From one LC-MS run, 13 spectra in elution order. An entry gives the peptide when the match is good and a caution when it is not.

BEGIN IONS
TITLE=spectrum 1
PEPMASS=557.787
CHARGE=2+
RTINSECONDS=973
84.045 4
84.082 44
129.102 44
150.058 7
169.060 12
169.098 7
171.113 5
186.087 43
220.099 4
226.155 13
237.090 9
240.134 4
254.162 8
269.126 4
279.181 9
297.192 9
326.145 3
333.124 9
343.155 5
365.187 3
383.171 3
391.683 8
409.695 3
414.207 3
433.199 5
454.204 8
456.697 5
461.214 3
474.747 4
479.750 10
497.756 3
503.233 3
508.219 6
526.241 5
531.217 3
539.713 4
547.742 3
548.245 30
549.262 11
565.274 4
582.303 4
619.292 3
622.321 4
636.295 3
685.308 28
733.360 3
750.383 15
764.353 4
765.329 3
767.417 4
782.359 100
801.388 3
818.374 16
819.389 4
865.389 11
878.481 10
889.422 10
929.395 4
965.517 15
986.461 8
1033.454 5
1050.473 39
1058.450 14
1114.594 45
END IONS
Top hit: KPAPNNQKSM [confident, 99%]
Matched intensity: 26%
Species: Homo sapiens
Precursor neutral mass: 1113.559 Da
Stretches of unproven order: P4-N6
Ion assignments:
150.06: y1+
237.09: y2+
365.19: y3+
818.37: y7+
409.70: y7++
889.42: y8+
986.46: y9+
226.16: b2+
297.19: b3+
622.32: b6+
750.38: b7+
878.48: b8+
965.52: b9+
279.18: b3-H2O+
733.36: b7-NH3+
474.75: b9-NH3++
84.05: imm Q-NH3
84.08: imm K-NH3

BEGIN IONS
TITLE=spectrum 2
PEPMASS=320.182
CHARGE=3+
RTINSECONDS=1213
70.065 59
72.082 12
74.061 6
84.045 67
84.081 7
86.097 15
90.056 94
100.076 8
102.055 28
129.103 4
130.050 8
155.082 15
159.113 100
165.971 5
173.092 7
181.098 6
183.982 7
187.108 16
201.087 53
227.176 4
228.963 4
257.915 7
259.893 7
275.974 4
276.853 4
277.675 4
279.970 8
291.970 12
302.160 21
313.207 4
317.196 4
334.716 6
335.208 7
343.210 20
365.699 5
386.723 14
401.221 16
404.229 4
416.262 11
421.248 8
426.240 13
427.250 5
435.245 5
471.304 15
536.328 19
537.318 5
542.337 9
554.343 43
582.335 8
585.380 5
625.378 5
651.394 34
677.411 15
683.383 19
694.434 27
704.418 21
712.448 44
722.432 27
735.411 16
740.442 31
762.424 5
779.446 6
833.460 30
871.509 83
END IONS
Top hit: SVRKPTAEA [confident, 99%]
Matched intensity: 65%
Species: Homo sapiens
Precursor neutral mass: 957.524 Da
Stretches of unproven order: P5-T6
Ion assignments:
90.06: y1+
386.72: y7++
871.51: y8+
187.11: b2+
343.21: b3+
471.30: b4+
335.21: b6++
740.44: b7+
435.25: b8++
201.09: y2-H2O+
427.25: y8-H2O++
651.39: b6-H2O+
722.43: b7-H2O+
426.24: b8-H2O++
159.11: a2+
712.45: a7+
155.08: int. TA-H2O
173.09: int. TA
70.07: imm P
72.08: imm V
74.06: imm T
84.05: imm E-H2O
84.08: imm K-NH3
102.06: imm E

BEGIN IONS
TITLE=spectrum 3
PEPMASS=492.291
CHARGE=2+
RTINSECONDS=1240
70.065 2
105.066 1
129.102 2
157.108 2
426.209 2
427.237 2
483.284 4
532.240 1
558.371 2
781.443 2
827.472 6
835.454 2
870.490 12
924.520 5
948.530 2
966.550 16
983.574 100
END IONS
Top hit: RPGDRAKAL [fairly confident, 90%]
Matched intensity: 74%
Species: Homo sapiens
Precursor neutral mass: 982.567 Da
Stretches of unproven order: P2-D4, R5-K7, A8-L9
Ion assignments:
558.37: y5+
827.47: y8+
426.21: b4+
781.44: b7+
835.45: b8-NH3+
483.28: prec-H2O++
983.57: prec+
70.07: imm P

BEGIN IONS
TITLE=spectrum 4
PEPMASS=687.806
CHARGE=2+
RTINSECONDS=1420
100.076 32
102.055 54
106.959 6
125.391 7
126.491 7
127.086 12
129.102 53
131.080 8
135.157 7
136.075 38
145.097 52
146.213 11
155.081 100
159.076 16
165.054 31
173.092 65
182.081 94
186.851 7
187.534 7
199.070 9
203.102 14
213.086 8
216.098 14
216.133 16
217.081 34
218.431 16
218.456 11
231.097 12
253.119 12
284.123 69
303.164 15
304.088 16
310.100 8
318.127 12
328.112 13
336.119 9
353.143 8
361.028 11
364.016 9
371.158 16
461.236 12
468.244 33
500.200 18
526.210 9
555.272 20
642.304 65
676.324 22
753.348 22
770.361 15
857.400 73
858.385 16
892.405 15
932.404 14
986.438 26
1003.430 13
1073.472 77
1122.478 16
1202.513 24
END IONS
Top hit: ATESESQSSKSAY [confident, 99%]
Matched intensity: 73%
Species: Homo sapiens
Precursor neutral mass: 1373.597 Da
Stretches of unproven order: A1-T2, K10-S11
Ion assignments:
182.08: y1+
253.12: y2+
468.24: y4+
555.27: y5+
642.30: y6+
770.36: y7+
857.40: y8+
986.44: y9+
1073.47: y10+
1202.51: y11+
173.09: b2+
1122.48: b11+
753.35: y7-NH3+
155.08: b2-H2O+
284.12: b3-H2O+
371.16: b4-H2O+
500.20: b5-H2O+
145.10: a2+
131.08: int. SA-CO
159.08: int. SA
199.07: int. ES-H2O
203.10: int. TE-CO
213.09: int. TE-H2O
216.10: int. SQ
216.13: int. SK
217.08: int. ES
231.10: int. TE
303.16: int. SSK
318.13: int. TES
102.06: imm E
136.08: imm Y

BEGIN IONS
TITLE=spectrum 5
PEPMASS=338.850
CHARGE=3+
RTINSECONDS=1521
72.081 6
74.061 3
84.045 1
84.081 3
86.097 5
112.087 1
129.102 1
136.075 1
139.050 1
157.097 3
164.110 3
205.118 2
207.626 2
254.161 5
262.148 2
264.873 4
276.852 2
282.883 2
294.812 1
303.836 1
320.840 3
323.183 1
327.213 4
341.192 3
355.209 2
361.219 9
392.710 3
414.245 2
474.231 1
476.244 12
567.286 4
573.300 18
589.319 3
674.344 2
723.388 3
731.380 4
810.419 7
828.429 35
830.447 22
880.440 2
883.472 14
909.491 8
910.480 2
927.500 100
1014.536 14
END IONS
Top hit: SPRTPDRVS [confident, 99%]
Matched intensity: 69%
Species: Homo sapiens
Precursor neutral mass: 1013.528 Da
Stretches of unproven order: none
Ion assignments:
205.12: y2+
361.22: y3+
476.24: y4+
573.30: y5+
674.34: y6+
830.45: y7+
927.50: y8+
341.19: b3+
810.42: b7+
909.49: b8+
910.48: y8-NH3+
323.18: b3-H2O+
157.10: a2+
1014.54: prec+
254.16: int. PR
355.21: int. PRT
567.29: int. PRTPD
723.39: int. PRTPDR
72.08: imm V
74.06: imm T
112.09: imm R-NH3

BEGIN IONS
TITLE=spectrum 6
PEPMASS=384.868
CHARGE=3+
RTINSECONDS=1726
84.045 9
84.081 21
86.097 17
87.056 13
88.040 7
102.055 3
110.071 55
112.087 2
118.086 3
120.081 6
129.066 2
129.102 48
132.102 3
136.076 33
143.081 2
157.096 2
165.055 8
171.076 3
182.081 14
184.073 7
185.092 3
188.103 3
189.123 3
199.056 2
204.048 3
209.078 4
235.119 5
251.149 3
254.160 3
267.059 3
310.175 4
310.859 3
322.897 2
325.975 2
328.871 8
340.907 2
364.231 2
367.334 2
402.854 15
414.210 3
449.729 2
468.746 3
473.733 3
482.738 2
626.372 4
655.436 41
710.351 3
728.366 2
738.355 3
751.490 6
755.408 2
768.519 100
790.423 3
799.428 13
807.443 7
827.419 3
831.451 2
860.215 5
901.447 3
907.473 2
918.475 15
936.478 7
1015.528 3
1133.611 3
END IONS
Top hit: HPSVSRYHAV [confident, 99%]
Matched intensity: 24%
Species: Homo sapiens
Precursor neutral mass: 1151.582 Da
Stretches of unproven order: V4-Y7
Ion assignments:
118.09: y1+
189.12: y2+
831.45: y7+
918.48: y8+
1015.53: y9+
235.12: b2+
827.42: b7+
414.21: b7++
482.74: b8++
901.45: y8-NH3+
473.73: b8-H2O++
110.07: imm H
112.09: imm R-NH3
136.08: imm Y

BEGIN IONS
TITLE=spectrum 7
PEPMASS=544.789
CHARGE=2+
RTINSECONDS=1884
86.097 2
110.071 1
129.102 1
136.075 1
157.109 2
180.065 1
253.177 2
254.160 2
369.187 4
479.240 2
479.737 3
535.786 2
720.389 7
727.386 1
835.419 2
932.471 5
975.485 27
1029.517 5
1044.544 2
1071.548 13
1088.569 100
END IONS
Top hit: RPDTTRTEL [fairly confident, 90%]
Matched intensity: 68%
Species: Homo sapiens
Precursor neutral mass: 1087.563 Da
Stretches of unproven order: T4-R6, T7-E8
Ion assignments:
720.39: y6+
835.42: y7+
932.47: y8+
254.16: b2+
369.19: b3+
727.39: b6+
479.24: b8++
535.79: prec-H2O++
1088.57: prec+
86.10: imm L/I

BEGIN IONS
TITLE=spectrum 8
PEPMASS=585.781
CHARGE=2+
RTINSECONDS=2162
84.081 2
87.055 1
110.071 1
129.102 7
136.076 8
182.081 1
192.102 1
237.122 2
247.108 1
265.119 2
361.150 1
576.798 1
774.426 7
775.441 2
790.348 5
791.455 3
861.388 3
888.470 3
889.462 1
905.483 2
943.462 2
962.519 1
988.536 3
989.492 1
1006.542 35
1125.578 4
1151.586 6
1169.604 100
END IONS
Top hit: RQQFDDAKY [fairly confident, 90%]
Matched intensity: 10%
Species: Homo sapiens
Precursor neutral mass: 1169.547 Da
Stretches of unproven order: R1-D6
Ion assignments:
182.08: y1+
790.35: b6+
861.39: b7+
989.49: b8+
84.08: imm K-NH3
136.08: imm Y

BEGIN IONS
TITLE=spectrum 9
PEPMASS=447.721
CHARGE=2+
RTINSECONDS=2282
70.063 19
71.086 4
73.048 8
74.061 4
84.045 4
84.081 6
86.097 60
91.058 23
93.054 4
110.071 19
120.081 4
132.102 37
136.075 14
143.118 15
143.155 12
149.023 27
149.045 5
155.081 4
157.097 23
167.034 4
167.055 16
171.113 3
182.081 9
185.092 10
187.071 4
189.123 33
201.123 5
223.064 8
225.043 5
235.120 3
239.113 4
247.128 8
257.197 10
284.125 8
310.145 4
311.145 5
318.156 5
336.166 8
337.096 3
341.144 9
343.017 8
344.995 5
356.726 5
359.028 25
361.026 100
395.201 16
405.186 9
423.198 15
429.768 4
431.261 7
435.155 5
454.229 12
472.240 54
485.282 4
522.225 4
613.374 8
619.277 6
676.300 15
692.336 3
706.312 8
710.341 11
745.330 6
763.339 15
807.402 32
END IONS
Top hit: SPTHPGEGL [confident, 99%]
Matched intensity: 53%
Species: Homo sapiens
Precursor neutral mass: 893.427 Da
Stretches of unproven order: T3-H4, P5-E7
Ion assignments:
132.10: y1+
189.12: y2+
472.24: y5+
710.34: y7+
807.40: y8+
185.09: b2+
423.20: b4+
706.31: b7+
763.34: b8+
171.11: y2-H2O+
454.23: y5-H2O+
692.34: y7-H2O+
395.20: y8-H2O++
405.19: b4-H2O+
745.33: b8-H2O+
157.10: a2+
155.08: int. PG
187.07: int. GE
235.12: int. HP
239.11: int. TH
284.13: int. PGE
318.16: int. PTH-H2O
336.17: int. PTH
341.14: int. PGEG
70.06: imm P
74.06: imm T
84.05: imm E-H2O
86.10: imm L/I
110.07: imm H

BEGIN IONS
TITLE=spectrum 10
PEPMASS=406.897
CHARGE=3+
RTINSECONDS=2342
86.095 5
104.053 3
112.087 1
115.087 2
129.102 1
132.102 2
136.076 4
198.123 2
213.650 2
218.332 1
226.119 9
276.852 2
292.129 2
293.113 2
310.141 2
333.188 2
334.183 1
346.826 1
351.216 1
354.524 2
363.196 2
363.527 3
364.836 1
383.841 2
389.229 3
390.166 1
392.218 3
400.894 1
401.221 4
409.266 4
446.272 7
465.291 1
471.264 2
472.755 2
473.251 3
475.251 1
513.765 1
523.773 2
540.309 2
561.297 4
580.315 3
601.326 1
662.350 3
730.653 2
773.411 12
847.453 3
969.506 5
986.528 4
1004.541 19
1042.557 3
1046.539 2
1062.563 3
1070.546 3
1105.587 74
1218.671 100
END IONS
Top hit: none found
Precursor neutral mass: 1217.669 Da

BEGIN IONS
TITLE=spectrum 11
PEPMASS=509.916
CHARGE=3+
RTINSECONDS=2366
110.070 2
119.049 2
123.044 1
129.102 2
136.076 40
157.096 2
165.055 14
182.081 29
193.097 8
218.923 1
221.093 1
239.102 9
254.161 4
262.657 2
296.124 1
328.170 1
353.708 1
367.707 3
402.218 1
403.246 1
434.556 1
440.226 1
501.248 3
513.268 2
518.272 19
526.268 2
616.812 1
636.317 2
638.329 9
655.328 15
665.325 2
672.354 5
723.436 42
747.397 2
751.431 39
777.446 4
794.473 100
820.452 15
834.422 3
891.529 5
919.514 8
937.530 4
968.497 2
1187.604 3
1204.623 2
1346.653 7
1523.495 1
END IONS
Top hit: RVFDHKQGTYGGY [confident, 99%]
Matched intensity: 32%
Precursor neutral mass: 1526.726 Da
Stretches of unproven order: R1-F3, K6-G8, T9-Y10
Ion assignments:
182.08: y1+
239.10: y2+
296.12: y3+
403.25: b3+
518.27: b4+
655.33: b5+
328.17: b5++
968.50: b8+
616.81: b10++
1346.65: b12+
221.09: y2-H2O+
501.25: b4-NH3+
636.32: b11-H2O++
665.33: b12-NH3++
110.07: imm H
136.08: imm Y

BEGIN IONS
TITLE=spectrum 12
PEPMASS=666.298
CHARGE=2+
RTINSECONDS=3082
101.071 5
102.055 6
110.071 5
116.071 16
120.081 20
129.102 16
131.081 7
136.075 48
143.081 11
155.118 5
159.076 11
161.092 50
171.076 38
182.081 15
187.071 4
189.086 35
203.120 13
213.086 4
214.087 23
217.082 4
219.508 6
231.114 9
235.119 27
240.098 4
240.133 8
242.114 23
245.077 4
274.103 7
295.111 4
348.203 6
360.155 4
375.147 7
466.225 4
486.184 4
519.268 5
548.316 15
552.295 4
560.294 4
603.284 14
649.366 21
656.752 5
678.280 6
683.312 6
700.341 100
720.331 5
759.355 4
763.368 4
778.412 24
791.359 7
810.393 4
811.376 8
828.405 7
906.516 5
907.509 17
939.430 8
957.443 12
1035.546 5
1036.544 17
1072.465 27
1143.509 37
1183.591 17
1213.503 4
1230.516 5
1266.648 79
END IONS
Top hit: TSADEQPHIGNY [confident, 99%]
Matched intensity: 58%
Species: Homo sapiens
Precursor neutral mass: 1330.581 Da
Stretches of unproven order: I9-N11
Ion assignments:
182.08: y1+
466.23: y4+
603.28: y5+
700.34: y6+
828.41: y7+
957.44: y8+
1072.47: y9+
1143.51: y10+
1230.52: y11+
189.09: b2+
375.15: b4+
683.31: y6-NH3+
811.38: y7-NH3+
939.43: y8-H2O+
1213.50: y11-NH3+
171.08: b2-H2O+
242.11: b3-H2O+
486.18: b5-H2O+
161.09: a2+
131.08: int. SA-CO
159.08: int. SA
187.07: int. AD
217.08: int. DE-CO
235.12: int. PH
245.08: int. DE
274.10: int. SAD
348.20: int. PHI
519.27: int. PHIGN
101.07: imm Q
102.06: imm E
110.07: imm H
136.08: imm Y

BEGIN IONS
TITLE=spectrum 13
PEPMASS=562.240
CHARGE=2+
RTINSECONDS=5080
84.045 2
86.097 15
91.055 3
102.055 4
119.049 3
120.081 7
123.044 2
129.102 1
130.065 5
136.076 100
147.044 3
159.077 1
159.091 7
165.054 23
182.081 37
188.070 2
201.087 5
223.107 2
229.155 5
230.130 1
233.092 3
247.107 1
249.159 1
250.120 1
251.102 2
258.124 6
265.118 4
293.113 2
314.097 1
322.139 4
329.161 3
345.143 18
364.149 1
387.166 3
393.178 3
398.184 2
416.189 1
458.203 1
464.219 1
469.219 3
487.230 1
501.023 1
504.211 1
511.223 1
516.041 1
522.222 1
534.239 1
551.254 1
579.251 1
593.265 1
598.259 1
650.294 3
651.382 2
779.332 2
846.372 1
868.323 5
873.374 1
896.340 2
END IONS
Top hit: YSAAWAEYY [confident, 99%]
Matched intensity: 68%
Precursor neutral mass: 1122.465 Da
Stretches of unproven order: Y1-S2
Ion assignments:
182.08: y1+
345.14: y2+
873.37: y7+
251.10: b2+
322.14: b3+
393.18: b4+
579.25: b5+
650.29: b6+
779.33: b7+
233.09: b2-H2O+
223.11: a2+
159.08: int. SA
201.09: int. AE
230.13: int. AW-CO
258.12: int. AW
265.12: int. EY-CO
293.11: int. EY
329.16: int. AAW
364.15: int. AEY
387.17: int. WAE
416.19: int. SAAW
458.20: int. AWAE
84.05: imm E-H2O
102.06: imm E
136.08: imm Y
159.09: imm W

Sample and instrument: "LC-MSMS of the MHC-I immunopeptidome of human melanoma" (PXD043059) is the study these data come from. Biological source: Homo sapiens. Which protease was used? None; the peptides were measured undigested. Mass spectrometer used: orbitrap.